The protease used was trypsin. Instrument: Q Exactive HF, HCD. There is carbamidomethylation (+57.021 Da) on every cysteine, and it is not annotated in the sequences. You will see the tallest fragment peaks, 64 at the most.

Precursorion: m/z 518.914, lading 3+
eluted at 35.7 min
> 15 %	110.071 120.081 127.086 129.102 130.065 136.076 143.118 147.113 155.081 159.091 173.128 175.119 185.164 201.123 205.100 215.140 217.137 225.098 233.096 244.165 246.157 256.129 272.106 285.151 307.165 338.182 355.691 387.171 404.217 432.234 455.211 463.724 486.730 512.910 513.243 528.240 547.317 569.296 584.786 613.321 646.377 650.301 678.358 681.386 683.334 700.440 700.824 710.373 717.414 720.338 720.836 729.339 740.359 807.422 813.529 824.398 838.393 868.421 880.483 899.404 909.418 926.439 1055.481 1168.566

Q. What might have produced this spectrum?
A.
1. PGTMIEWGNHWAR: very strong

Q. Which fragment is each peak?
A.
110.071: imm H
127.086: a_2
155.081: b_2
159.091: imm W
175.119: y_1
205.100: internal TM-CO
233.096: internal TM
246.157: y_2
256.129: b_3
285.151: y_4(2+)
387.171: b_4
432.234: y_3
455.211: y_7-NH3(2+)
463.724: y_7(2+)
512.910: parent-H2O(3+)
513.243: parent-NH3(3+)
528.240: y_8(2+)
569.296: y_4
584.786: y_9(2+)
650.301: y_10(2+)
683.334: y_5
700.824: y_11(2+)
720.338: y_12-H2O(2+)
720.836: y_12-NH3(2+)
729.339: y_12(2+)
740.359: y_6
909.418: y_7-NH3
926.439: y_7
1055.481: y_8
1168.566: y_9

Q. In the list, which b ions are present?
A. b2, b3 and b4.

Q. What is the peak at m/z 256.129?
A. m/z 256.129 is identified as b_3, representing the first 3 residues (PGT), charge 1+.